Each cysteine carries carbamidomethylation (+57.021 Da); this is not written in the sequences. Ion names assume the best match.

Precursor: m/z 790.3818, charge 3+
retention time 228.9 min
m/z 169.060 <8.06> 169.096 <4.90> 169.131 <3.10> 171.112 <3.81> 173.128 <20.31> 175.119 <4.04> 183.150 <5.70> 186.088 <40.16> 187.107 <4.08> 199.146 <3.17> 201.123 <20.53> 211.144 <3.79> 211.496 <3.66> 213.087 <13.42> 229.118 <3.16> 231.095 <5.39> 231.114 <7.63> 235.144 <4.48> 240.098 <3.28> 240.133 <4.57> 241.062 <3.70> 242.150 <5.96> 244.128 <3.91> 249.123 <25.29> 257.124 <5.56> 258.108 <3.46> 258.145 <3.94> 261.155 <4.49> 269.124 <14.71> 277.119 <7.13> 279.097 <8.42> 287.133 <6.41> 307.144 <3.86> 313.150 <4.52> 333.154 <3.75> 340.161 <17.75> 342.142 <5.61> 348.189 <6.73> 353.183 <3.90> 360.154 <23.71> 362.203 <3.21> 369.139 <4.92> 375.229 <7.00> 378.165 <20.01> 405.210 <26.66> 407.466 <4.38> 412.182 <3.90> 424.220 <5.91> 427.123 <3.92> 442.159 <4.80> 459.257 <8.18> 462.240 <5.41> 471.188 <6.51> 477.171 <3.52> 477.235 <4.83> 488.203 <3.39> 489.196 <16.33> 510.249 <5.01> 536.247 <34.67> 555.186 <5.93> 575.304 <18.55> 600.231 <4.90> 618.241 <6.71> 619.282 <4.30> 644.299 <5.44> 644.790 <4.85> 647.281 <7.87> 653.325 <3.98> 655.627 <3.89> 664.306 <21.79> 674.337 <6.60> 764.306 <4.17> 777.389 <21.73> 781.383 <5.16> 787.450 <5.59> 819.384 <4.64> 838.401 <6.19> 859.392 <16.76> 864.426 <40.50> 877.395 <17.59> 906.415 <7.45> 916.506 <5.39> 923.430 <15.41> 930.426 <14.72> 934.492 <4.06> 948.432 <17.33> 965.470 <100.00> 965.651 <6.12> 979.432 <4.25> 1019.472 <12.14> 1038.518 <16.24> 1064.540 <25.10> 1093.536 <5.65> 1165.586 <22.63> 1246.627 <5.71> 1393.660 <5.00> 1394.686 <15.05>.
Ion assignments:
261.155,y2 +NK
348.189,y3 +S
405.210,y4 +G
536.247,y5 +M
664.306,y6 +Q
777.389,y7 +L
864.426,y8 +S
965.470,y9 +T
1064.540,y10 +V
1165.586,y11 +T
277.119,b2 +EF
378.165,b3 +T
764.306,b6 +EEQ
877.395,b7 +L
948.432,b8 +A
1019.472,b9 +A
244.128,y2-NH3
647.281,y6-NH3
360.154,b3-H2O
489.196,b4-H2O
618.241,b5-H2O
859.392,b7-H2O
930.426,b8-H2O
249.123,a2
173.128,int. TV-CO
186.088,int. GQ
201.123,int. TV
240.098,int. EQ-H2O
242.150,int. QL
257.124,int. AGQ
258.108,int. EQ
269.124,int. GQT-H2O
287.133,int. GQT
Best candidate: EFTEEQLAAGQTVTSLQMGSNK (very high)
Chemical formula: C99H161N27O38S | Calculated monoisotopic mass: 2368.1217 Da | Stretches of unproven order: E1-F2, E4-Q6, G10-Q11, N21-K22

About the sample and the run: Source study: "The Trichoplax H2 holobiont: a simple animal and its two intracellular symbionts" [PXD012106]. Derived from Trichoplax sp. H2. Sample conditions: material: whole animals. The digesting enzyme was trypsin. Acquired on Q Exactive with HCD.